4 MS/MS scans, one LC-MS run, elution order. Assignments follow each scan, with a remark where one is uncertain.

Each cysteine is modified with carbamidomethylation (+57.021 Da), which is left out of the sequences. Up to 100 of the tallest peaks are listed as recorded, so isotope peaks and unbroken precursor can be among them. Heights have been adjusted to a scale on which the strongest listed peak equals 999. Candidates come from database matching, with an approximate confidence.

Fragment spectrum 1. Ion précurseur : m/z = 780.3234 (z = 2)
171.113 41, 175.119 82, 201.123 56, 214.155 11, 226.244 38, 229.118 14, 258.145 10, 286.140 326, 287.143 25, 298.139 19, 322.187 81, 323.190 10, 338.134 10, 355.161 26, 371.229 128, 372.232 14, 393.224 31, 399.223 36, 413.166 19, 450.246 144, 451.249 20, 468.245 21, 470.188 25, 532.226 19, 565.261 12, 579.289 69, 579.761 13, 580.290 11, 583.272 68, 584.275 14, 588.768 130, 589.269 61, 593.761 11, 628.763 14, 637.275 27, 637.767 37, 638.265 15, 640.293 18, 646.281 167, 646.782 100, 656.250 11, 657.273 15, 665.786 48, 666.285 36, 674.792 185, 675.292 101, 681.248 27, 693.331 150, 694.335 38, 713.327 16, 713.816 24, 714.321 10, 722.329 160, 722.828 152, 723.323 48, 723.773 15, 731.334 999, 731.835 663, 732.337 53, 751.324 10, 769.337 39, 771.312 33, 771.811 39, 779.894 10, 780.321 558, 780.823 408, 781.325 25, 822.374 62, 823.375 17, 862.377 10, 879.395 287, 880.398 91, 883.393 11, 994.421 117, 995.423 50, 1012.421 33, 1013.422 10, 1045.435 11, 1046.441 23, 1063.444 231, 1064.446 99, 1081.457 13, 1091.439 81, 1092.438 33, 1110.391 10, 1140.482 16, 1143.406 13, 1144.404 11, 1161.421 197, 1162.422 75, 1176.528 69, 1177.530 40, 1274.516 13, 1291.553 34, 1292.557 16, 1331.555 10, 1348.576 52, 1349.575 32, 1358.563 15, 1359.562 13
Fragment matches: b2 (171.113), y1 (175.119), internal DI-CO (201.123), internal DI (229.118), a3 (258.145), b3 (286.140), b3 iso1 (287.143), y2 (322.187), y2 iso1 (323.190), a4 (371.229), a4 iso1 (372.232), y3 (393.224), b4 (399.223), y4 (450.246), y4 iso1 (451.249), b5-H3PO4 (468.245), y10-H3PO4(2+) (532.226), y5 (579.289), y5 iso1 (580.290), b6-H3PO4 (583.272), b6-H3PO4 iso1 (584.275), y11-H3PO4(2+) (588.768), y11-H3PO4(2+) iso1 (589.269), b7-H3PO4 (640.293), y12-H3PO4(2+) (646.281), y12-H3PO4(2+) iso1 (646.782), y13-H3PO4(2+) (674.792), y13-H3PO4(2+) iso1 (675.292), b6 (681.248), y6 (693.331), y6 iso1 (694.335), y13(2+) (723.773), parent-H3PO4(2+) (731.334), parent-H3PO4(2+) iso1 (731.835), parent-H3PO4(2+) iso2 (732.337), b8-H3PO4 (769.337), parent-H2O(2+) (771.312), parent-NH3(2+) (771.811), parent(2+) (780.321), parent(2+) iso1 (780.823), parent(2+) iso2 (781.325), y7 (822.374), y7 iso1 (823.375), y8-NH3 (862.377), y8 (879.395), y8 iso1 (880.398), y9 (994.421), y9 iso1 (995.423), b10-H3PO4 (1012.421), b10-H3PO4 iso1 (1013.422), y10-H3PO4 (1063.444), y10-H3PO4 iso1 (1064.446), b10 (1110.391), b12-H3PO4 (1140.482), y10-H2O (1143.406), y10-H2O iso1 (1144.404), y10 (1161.421), y10 iso1 (1162.422), y11-H3PO4 (1176.528), y11-H3PO4 iso1 (1177.530), y11 (1274.516), y12-H3PO4 (1291.553), y12-H3PO4 iso1 (1292.557), y13-H3PO4 (1348.576), y13-H3PO4 iso1 (1349.575)
Hits:
- LGDIS(ph)DGENEGAFR (confidence 99%)
Theoretical neutral mass: 1558.6301 Da
Precursor mass error: +1.4 ppm
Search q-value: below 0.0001

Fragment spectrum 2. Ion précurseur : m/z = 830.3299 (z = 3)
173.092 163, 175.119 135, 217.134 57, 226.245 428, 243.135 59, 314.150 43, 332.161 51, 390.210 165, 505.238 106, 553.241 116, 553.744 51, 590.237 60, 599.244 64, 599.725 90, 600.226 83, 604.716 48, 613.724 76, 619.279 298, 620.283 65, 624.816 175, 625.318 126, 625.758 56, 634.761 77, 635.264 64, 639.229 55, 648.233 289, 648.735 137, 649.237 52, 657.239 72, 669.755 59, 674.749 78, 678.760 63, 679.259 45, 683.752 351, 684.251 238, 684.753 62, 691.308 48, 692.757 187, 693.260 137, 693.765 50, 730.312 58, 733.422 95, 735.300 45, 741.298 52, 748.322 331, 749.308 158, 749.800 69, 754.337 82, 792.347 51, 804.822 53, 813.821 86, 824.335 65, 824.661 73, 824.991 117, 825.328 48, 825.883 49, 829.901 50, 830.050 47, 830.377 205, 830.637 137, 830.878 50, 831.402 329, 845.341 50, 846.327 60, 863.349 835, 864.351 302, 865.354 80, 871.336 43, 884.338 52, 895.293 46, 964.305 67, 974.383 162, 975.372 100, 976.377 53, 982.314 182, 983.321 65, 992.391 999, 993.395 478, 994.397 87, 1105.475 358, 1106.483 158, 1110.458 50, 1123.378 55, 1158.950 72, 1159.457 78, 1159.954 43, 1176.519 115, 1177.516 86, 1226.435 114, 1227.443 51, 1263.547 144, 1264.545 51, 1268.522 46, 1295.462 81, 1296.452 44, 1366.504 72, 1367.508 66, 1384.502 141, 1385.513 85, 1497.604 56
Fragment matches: b2 (173.092), y1 (175.119), internal LE (243.135), internal SPF-H2O (314.150), internal SPF (332.161), y3 (390.210), y4 (505.238), y9(2+) (553.241), y9(2+) iso1 (553.744), b11-H2O(2+) (604.716), b11(2+) (613.724), y5 (619.279), y5 iso1 (620.283), b12-H2O(2+) (648.233), b12-H2O(2+) iso1 (648.735), b12-H2O(2+) iso2 (649.237), b12(2+) (657.239), b13-H2O(2+) (683.752), b13-H2O(2+) iso1 (684.251), b13-H2O(2+) iso2 (684.753), b13(2+) (692.757), b13(2+) iso1 (693.260), b13(2+) iso2 (693.765), y6-H2O (730.312), y6 (748.322), y13(2+) (754.337), b15-H2O(2+) (804.822), b15(2+) (813.821), y7-H2O (845.341), y7-NH3 (846.327), y7 (863.349), y7 iso1 (864.351), y7 iso2 (865.354), b16(2+) (871.336), b9-H3PO4 (884.338), b9-H2O (964.305), y8-H2O (974.383), y8-NH3 (975.372), y8-NH3 iso1 (976.377), b9 (982.314), b9 iso1 (983.321), y8 (992.391), y8 iso1 (993.395), y8 iso2 (994.397), y9 (1105.475), y9 iso1 (1106.483), y20(2+) (1158.950), y20(2+) iso1 (1159.457), y20(2+) iso2 (1159.954), y10 (1176.519), y10 iso1 (1177.516), b11 (1226.435), b11 iso1 (1227.443), y11 (1263.547), y11 iso1 (1264.545), b12-H2O (1295.462), b13-H2O (1366.504), b13-H2O iso1 (1367.508), b13 (1384.502), b13 iso1 (1385.513)
Hits:
- TASS(ph)SDHESPFSALEDENDSQR (confidence 30%)
- TAS(ph)SSDHESPFSALEDENDSQR (confidence 30%)
- TASSS(ph)DHESPFSALEDENDSQR (confidence 30%)
The fragments leave the site open.

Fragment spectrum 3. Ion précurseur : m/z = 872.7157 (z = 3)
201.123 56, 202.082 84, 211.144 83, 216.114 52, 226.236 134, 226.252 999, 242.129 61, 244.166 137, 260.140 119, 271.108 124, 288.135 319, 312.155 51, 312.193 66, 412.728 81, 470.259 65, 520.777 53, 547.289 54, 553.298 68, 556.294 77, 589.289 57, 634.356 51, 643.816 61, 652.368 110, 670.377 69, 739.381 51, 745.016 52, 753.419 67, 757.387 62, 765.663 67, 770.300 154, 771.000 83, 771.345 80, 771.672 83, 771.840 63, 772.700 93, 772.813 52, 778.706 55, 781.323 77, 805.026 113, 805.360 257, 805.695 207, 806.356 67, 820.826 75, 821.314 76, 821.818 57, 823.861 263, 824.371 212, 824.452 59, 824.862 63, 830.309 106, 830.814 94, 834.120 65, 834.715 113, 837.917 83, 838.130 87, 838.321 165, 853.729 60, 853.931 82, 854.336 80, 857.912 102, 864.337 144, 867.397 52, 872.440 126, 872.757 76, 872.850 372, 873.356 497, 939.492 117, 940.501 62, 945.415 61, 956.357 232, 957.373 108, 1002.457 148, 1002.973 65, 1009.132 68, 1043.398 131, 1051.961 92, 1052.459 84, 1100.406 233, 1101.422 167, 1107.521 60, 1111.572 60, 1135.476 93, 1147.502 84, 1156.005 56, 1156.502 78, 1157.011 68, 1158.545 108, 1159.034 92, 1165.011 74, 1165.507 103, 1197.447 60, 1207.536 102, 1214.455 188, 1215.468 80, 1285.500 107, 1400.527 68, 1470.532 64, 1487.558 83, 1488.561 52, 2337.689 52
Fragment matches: internal GSG (202.082), y2 (244.166), a2 (260.140), b2 (288.135), internal TPL (312.193), internal PLTSA (470.259), y5 (589.289), b7-H2O (739.381), b7 (757.387), y6 (770.300), y16-H2O(2+) (821.314), y16-H2O(2+) iso1 (821.818), b9-H2O (939.492), b9-H2O iso1 (940.501), y9-H3PO4 (945.415), y8 (956.357), y9 (1043.398), y10 (1100.406), b11-H2O (1111.572), y23-H2O(2+) (1156.005), y23-H2O(2+) iso1 (1156.502), y23-H2O(2+) iso2 (1157.011), y23(2+) (1165.011), y23(2+) iso1 (1165.507), y11-NH3 (1197.447), y11 (1214.455), y11 iso1 (1215.468), y12 (1285.500), y13 (1400.527), y14-NH3 (1470.532), y14 (1487.558), y14 iso1 (1488.561)
Hits:
- WTPLTSATVTASDANGSGET(ph)EESPK (confidence 98%)
Theoretical neutral mass: 2615.1276 Da
Precursor mass error: -0.9 ppm
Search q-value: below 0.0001
Source protein: At5g55210 (MCO15.16, Q9FLP2)

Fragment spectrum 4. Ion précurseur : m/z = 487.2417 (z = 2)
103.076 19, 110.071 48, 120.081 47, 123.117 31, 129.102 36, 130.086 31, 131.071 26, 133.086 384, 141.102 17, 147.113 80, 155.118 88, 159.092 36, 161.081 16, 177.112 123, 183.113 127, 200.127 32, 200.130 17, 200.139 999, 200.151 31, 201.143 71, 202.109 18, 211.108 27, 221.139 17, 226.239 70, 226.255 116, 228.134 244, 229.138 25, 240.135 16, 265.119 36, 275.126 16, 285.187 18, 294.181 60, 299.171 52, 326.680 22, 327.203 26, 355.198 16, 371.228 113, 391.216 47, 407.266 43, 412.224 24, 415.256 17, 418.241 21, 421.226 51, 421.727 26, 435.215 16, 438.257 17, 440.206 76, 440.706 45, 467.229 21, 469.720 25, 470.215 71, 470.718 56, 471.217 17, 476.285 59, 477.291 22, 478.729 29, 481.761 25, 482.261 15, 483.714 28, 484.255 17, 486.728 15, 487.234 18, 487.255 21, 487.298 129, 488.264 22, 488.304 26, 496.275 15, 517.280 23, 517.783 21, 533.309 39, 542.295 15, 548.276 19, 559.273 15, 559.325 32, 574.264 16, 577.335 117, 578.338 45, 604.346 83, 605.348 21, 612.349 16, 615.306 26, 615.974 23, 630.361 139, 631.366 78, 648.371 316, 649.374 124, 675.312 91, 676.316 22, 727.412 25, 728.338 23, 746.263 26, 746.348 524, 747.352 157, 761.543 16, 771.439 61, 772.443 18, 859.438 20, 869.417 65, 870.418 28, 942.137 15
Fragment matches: immonium F (120.081), y1-H2O (129.102), y1-NH3 (130.086), y1 (147.113), a2 (200.139), a2 iso1 (201.143), b2-NH3 (211.108), b2 (228.134), b2 iso1 (229.138), y2 (294.181), b3 (299.171), y3 (407.266), parent-H3PO4(2+) (438.257), y4-H3PO4 (476.285), y4-H3PO4 iso1 (477.291), parent-NH3(2+) (478.729), y4 (574.264), y5-H3PO4 (577.335), y5-H3PO4 iso1 (578.338), y6-H3PO4 (648.371), y6-H3PO4 iso1 (649.374), y5 (675.312), y5 iso1 (676.316), y6-H2O (728.338), y6 (746.348), y6 iso1 (747.352), y7 (859.438)
Hits:
- NLATS(ph)LFK (confidence 98%)
Theoretical neutral mass: 972.4681 Da
Precursor mass error: +0.7 ppm
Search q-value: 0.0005

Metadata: Species of origin: Arabidopsis thaliana. Sample conditions: strain: Col-0; genotype: wild type; material: root; treatment: abscisic acid (ABA); dose: 50 µM; time: 0 min; extract: phosphopeptide enrichment (HAMMOC). For digestion, trypsin was used. Which instrument and fragmentation? Q Exactive and HCD.